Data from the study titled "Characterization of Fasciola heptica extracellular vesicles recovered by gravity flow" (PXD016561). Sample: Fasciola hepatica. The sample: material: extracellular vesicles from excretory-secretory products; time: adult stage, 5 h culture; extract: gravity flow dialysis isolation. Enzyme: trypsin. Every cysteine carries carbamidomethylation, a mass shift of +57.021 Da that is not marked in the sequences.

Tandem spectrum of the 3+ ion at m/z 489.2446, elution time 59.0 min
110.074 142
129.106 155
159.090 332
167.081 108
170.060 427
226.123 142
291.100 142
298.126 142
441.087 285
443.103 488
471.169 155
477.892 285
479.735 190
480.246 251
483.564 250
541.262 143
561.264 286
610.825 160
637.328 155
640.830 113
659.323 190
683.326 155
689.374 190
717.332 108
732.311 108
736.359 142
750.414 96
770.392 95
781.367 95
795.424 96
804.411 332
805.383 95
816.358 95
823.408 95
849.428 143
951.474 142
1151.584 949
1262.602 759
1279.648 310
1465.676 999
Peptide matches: {"WQSLFDKNNTGR": 0.99}
PTMs: none
Elemental formula: C64H96N20O20
Calculated mass: 1464.7110 Da
Precursor mass error: +0.7 ppm
Share of listed intensity explained: 36%
Backbone bonds with an ion: 5 of 11
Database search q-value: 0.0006
Organism: Fasciola hepatica
Residues whose order the peaks leave open: S3-L4, K7-R12
Fragment annotation: 159.090 [immonium W], 298.126 [b2-NH3], 483.564 [prec-NH3 3+], 689.374 [y6], 804.411 [y7], 951.474 [y8], 1151.584 [y10], 1262.602 [y11-NH3], 1279.648 [y11]